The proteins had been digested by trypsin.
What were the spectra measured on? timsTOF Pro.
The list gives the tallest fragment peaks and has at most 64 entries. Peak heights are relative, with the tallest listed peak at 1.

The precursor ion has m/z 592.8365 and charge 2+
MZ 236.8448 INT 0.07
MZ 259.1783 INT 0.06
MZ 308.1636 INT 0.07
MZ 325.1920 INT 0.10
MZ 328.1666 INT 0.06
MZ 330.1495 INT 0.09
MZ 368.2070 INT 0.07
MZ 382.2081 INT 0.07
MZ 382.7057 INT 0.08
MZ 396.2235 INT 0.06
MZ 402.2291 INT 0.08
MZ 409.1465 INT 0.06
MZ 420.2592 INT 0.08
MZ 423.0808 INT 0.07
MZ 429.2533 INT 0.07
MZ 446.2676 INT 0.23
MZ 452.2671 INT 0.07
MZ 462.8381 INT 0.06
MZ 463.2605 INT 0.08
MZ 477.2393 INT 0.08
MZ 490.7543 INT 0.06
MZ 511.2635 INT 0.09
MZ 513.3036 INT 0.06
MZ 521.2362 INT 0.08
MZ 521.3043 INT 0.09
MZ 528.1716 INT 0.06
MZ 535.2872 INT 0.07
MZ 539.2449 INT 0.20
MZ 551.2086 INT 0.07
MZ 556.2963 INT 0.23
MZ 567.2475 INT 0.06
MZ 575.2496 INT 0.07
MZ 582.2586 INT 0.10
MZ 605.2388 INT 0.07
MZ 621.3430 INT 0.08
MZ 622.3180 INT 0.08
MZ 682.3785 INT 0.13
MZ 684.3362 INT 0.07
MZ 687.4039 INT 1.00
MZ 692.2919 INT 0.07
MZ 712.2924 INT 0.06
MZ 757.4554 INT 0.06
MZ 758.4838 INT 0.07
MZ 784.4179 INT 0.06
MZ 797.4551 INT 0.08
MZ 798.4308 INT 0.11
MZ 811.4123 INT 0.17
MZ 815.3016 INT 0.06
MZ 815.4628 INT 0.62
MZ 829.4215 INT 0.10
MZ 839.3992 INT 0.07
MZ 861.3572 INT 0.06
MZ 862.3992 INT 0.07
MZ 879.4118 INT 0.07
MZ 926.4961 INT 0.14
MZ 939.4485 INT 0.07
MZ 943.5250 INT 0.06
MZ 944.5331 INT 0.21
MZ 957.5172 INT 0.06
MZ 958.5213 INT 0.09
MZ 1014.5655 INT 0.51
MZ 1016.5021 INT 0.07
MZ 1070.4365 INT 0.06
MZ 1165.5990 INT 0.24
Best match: AVAQQLQEGLK
Certainty: near certain, 99%
Mods: none
Molecular formula: C51H89N15O17
Precursor error: +2.0 ppm
Explained intensity: 38%
Bond coverage: 5 of 10
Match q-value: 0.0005
Observed mass: 1183.658 Da
Order not shown by the fragments: A1-V2, L6-Q7, E8-K11
Explained peaks: y6 = 687.4039; y7 = 815.4628; y9 = 1014.5655; y4 = 446.2676; y8-NH3 = 926.4961; y7-NH3 = 798.4308; y8-H2O^2+ = 463.2605; y7-H2O = 797.4551; y8 = 943.5250